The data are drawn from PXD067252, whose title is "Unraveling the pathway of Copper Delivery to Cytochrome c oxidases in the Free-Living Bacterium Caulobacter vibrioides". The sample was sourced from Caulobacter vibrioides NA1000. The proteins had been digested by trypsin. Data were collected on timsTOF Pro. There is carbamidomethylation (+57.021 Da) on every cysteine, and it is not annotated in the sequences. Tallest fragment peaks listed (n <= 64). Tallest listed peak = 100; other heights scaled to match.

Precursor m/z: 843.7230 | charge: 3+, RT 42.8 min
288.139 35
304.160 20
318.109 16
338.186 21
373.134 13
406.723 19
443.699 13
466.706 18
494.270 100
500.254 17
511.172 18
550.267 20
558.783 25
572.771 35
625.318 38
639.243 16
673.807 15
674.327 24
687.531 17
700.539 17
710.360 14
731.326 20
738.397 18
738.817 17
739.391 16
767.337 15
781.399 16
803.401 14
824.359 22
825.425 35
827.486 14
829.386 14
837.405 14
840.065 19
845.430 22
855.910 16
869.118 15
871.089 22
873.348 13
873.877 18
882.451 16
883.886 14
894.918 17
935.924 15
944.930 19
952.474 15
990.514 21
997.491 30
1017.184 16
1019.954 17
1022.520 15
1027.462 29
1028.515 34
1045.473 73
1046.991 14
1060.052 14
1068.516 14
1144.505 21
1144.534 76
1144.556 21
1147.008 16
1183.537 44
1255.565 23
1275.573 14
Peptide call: EGPHYFNSLVMADADGSLMGVYR
P(correct): 99%
Modified residues: none | Molecular formula: C111H165N29O35S2 | Precursor error: +0.3 ppm | Matched intensity: 47% | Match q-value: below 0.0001 | From protein: N-carbamoylputrescine amidase (CCNA_00212, A0A0H3C689) | Organism: Caulobacter vibrioides | Stretches of unproven order: E1-F6, N7-S8, G20-V21, Y22-R23
Fragment annotation:
494.270  y4
1144.534  b10
1045.473  b9
1183.537  y11
625.318  y5
288.139  int. MGV
572.771  b10²⁺
825.425  y7
997.491  y9
1027.462  b9-H2O
824.359  b15²⁺
338.186  y2
731.326  b6
466.706  b8²⁺
738.397  y6
318.109  int. MAD
882.451  y8
673.807  b12²⁺
1068.516  y10
1275.573  b11
373.134  int. ADAD